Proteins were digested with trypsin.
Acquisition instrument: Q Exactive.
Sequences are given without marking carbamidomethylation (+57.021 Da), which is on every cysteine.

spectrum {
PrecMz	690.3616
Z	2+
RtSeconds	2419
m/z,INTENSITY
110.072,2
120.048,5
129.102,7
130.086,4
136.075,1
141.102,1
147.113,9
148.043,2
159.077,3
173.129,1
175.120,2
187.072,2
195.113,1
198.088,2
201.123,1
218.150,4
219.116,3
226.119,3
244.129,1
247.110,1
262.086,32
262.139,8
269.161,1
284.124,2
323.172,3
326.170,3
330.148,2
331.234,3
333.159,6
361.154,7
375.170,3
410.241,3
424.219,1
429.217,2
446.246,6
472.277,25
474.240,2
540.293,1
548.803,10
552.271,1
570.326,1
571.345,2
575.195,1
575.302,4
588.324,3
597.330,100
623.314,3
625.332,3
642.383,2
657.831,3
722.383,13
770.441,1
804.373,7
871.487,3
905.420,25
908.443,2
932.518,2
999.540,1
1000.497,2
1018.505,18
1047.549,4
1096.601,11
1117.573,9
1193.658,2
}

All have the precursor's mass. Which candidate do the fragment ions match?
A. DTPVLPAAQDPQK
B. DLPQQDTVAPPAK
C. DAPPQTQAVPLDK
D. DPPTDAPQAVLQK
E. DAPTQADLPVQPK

It is C, DAPPQTQAVPLDK. The b and y ion matches total 1 for A, 3 for B, 15 for C, 1 for D and 7 for E.

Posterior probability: 99%
Ion assignments: 597.330 y11^2+, 472.277 y4, 1096.601 y10, 548.803 y10^2+, 147.113 y1, 262.139 y2, 129.102 y1-H2O, 130.086 y1-NH3, 871.487 y8, 623.314 internal PPQTQA, 326.170 internal PLD, 625.332 internal PQTQAV, 323.172 internal PPQ, 588.324 y11-H2O^2+, 226.119 internal PQ, 159.077 a2, 284.124 b3, 1193.658 y11, 908.443 b9, 187.072 b2, 571.345 y5, 642.383 y6, 195.113 internal PP, 770.441 y7, 244.129 y2-H2O, 999.540 y9, 424.219 internal PPQT, 540.293 y10-NH3^2+
Looks chimeric with: GGM[Oxidation]VLTNDEDIAK/2 at m/z 689.83, with 218.150 y2, 262.086 b3, 331.234 y3, 361.154 b4, 474.240 b5, 575.302 y5, 804.373 y7, 905.420 y8, 1018.505 y9, 1117.573 y10